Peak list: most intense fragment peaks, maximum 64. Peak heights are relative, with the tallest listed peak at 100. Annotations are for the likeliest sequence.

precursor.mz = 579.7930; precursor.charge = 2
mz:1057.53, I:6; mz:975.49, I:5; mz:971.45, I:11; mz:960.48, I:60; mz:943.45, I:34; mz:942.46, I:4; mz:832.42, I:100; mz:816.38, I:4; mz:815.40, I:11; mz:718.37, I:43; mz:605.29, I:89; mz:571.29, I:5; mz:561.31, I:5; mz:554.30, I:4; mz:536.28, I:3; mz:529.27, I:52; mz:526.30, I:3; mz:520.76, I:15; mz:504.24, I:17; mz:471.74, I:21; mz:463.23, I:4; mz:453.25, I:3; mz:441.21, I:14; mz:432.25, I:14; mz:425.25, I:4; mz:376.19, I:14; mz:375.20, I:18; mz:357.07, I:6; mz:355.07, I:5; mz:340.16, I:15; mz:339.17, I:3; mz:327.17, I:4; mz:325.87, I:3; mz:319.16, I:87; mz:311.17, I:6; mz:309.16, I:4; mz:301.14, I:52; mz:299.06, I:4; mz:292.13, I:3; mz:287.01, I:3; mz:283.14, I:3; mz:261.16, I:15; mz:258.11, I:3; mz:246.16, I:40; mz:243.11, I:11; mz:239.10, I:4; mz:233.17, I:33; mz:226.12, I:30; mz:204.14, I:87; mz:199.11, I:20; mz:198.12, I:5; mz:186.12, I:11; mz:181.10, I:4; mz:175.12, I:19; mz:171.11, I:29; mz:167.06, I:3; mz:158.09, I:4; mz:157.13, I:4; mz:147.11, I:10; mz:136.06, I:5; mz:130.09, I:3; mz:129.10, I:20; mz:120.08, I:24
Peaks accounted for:
y1 175.12
y2 246.16
y3 375.20
y4 504.24
y5 605.29
y6 718.37
y7 832.42
y8 960.48
y9 1057.53
y9^2 529.27
b2 199.11
b3 327.17
b4 441.21
b5 554.30
y1-NH3 158.09
y7-NH3 815.40
y8-H2O 942.46
y8-NH3 943.45
y8-H2O^2 471.74
y9-NH3^2 520.76
b2-H2O 181.10
b3-H2O 309.16
a2 171.11
parent-NH3^2 571.29
int(PQ-CO) 198.12
int(PQ) 226.12
int(QN) 243.11
int(PQN) 340.16
int(PQNI) 453.25
Proposed sequence: TPQNITEEAR - 0.99
Chemical formula: C47H79N15O19
Source protein: Pyruvate, phosphate dikinase (ppdK, Q57EM2)
Organism: Brucella abortus
Observed mass: 1157.571 Da

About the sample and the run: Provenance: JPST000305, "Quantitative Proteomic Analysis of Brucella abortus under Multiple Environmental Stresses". The sample material stems from Brucella abortus. Sample conditions: strain: 104-M; material: cells. The sample was digested using trypsin. Mass spectrometer: Q Exactive.